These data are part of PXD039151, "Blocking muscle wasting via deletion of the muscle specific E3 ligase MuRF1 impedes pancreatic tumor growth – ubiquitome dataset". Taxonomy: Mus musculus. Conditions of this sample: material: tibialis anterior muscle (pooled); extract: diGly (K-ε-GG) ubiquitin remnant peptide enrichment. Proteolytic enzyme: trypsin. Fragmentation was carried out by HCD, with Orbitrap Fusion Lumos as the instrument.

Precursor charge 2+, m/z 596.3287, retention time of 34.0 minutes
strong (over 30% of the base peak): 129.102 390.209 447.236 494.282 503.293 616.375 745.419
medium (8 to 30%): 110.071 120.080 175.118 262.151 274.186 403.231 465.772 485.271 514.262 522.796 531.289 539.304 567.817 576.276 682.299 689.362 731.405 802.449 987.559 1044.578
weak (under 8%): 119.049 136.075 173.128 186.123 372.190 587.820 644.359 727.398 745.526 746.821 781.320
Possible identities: {"FGK[+114.0429]ELIQSR": "high"}
Modified residues: a diglycine remnant of ubiquitin on K3
Monoisotopic mass: 1190.6408 Da
Error: +1.7 ppm
Explained intensity: 67%
Backbone bonds with an ion: 8 of 8
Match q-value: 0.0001
Protein: Titin (Ttn, A2ASS6)
Protein positions: 32358-32366
Protein's organism: Mus musculus
Residues whose order the peaks leave open: none
Interpreted peaks:
Imm-F 120.080
y(1) 175.118
y(2) 262.151
internal K[+114.0429]E 372.190
y(3) 390.209
b(3) 447.236
internal K[+114.0429]EL 485.271
y(7)++ 494.282
y(4) 503.293
y(8)++ 522.796
b(4) 576.276
y(5) 616.375
b(5) 689.362
y(6) 745.419
b(6) 802.449
y(7) 987.559
y(8) 1044.578